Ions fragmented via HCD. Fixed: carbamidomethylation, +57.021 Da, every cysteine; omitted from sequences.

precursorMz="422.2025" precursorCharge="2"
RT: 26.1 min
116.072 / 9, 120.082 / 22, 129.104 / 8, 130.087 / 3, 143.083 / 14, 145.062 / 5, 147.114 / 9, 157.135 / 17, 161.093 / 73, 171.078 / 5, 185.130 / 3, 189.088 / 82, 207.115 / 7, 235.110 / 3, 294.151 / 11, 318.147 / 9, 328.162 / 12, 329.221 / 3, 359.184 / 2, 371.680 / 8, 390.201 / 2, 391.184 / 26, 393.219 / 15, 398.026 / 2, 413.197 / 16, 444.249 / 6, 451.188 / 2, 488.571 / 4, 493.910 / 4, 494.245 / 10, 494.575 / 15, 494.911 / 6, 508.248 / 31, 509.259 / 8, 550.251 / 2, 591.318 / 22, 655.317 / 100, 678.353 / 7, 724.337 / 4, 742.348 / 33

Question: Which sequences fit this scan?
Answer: TSFDVM[Oxidation]K
Est. probability: 99%

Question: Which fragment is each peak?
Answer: 147.114 (y1), 294.151 (y2), 393.219 (y3), 508.248 (y4), 655.317 (y5), 328.162 (y5 2+), 742.348 (y6), 371.680 (y6 2+), 189.088 (b2), 451.188 (b4), 550.251 (b5), 129.104 (y1-H2O), 130.087 (y1-NH3), 329.221 (y3-CH4SO), 444.249 (y4-CH4SO), 591.318 (y5-CH4SO), 678.353 (y6-CH4SO), 724.337 (y6-H2O), 171.078 (b2-H2O), 318.147 (b3-H2O), 161.093 (a2), 390.201 (p-CH4SO 2+), 413.197 (p-H2O 2+), 207.115 (internal SF-CO), 235.110 (internal SF), 120.082 (imm F)

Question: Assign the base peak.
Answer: You are looking at y5 at m/z 655.317, which corresponds to the last 5 residues (FDVMK), charge 1+.

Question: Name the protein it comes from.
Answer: Sulfotransferase 1C3 (SULT1C3, Q6IMI6), residues 236 to 242 (other genes whose proteins hold it: 1).